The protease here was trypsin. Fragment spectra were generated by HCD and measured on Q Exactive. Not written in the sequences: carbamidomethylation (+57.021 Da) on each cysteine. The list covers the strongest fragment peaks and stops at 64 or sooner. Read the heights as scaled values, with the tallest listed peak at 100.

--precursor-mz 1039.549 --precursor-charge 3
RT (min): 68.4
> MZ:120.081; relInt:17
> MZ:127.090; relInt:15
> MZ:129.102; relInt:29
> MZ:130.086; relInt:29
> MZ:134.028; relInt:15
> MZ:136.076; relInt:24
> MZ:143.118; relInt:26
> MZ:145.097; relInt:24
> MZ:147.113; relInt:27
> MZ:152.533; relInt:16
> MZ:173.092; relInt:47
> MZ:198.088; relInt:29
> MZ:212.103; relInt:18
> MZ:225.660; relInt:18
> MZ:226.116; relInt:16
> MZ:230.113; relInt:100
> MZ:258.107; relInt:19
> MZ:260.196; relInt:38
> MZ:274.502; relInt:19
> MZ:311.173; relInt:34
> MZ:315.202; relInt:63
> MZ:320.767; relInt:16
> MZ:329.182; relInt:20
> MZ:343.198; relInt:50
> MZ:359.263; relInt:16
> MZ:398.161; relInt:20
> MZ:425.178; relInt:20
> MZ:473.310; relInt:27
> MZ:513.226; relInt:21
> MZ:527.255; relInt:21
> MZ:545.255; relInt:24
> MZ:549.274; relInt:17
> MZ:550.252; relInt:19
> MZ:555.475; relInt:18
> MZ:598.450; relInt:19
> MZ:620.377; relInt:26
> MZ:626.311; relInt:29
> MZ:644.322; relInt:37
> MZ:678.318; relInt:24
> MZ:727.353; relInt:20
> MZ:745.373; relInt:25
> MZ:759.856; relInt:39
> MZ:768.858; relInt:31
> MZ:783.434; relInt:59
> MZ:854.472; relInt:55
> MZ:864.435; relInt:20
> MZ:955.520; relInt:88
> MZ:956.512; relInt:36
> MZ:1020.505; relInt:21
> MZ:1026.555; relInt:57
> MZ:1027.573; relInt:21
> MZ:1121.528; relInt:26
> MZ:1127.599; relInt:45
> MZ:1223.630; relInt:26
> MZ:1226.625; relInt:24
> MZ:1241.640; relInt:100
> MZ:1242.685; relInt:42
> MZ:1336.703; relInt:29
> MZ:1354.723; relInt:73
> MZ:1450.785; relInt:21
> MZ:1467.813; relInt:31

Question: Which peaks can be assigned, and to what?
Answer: y1 +K (147.113), y2 +L (260.196), y3 +V (359.263), y4 +N (473.310), y5 +F (620.377), y6 +Y (783.434), y7 +A (854.472), y8 +T (955.520), y9 +A (1026.555), y10 +T (1127.599), y11 +N (1241.640), y12 +L (1354.723), y13 +I (1467.813), b2 +TA (173.092), b3 +G (230.113), b4 +I (343.198), b6 +SD (545.255), b7 +V (644.322), b8 +T (745.373), b10 +FQ (1020.505), b11 +T (1121.528), y1-H2O (129.102), y1-NH3 (130.086), y11-H2O (1223.630), y12-H2O (1336.703), y13-NH3 (1450.785), b3-H2O (212.103), b6-H2O (527.255), b7-H2O (626.311), b8-H2O (727.353), a2 (145.097), a4 (315.202), internal EQ (258.107), internal QSL-H2O (311.173), internal QSL (329.182), internal YFN (425.178), imm F (120.081), imm Y (136.076)

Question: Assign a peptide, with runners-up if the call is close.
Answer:
1. TAGISDVTFQTAEQSLILNTATAYFNVLK, 0.99

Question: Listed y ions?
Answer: y1, y2, y3, y4, y5, y6, y7, y8, y9, y10, y11, y12 and y13.

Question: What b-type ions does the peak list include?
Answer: b2, b3, b4, b6, b7, b8, b10 and b11.

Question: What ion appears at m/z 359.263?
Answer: m/z 359.263 represents y3, namely the last 3 residues (VLK), charge 1+.